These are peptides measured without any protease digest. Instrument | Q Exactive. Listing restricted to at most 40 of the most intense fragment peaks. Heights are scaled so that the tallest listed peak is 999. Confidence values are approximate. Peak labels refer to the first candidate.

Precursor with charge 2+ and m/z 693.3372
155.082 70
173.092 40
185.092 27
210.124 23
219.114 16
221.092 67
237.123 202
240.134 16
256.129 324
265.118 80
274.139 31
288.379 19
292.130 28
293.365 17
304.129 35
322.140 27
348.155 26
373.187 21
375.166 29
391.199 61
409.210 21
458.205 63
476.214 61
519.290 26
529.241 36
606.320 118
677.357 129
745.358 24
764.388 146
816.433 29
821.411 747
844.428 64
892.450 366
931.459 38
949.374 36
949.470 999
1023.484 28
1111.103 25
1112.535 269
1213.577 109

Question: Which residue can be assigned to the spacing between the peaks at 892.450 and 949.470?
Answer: They sit 57.020 apart, and that matches glycine (G) (residue mass 57.021).

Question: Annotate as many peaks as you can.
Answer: 519.290 is y5, 606.320 is y6 +S, 677.357 is y7 +A, 764.388 is y8 +S, 821.411 is y9 +G, 892.450 is y10 +A, 949.470 is y11 +G, 1112.535 is y12 +Y, 1213.577 is y13 +T, 173.092 is b2 +AT, 274.139 is b3 +T, 1023.484 is b11, 931.459 is y11-H2O, 155.082 is b2-H2O, 256.129 is b3-H2O, 476.214 is b5-H2O, 221.092 is internal-YG, 237.123 is internal-TY-CO, 265.118 is internal-TY, 292.130 is internal-YGA, 304.129 is internal-TYG-H2O, 322.140 is internal-TYG

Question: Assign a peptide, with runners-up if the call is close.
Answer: {"ATTYGAGSASRASVS": "near certain, 99%"}

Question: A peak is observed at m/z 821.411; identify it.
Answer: The peak at m/z 821.411 comes from y9, that is, the last 9 residues (GSASRASVS), charge 1+.

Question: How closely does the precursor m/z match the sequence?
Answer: The calculated value is m/z 693.3364, and the resulting error is +1.1 ppm.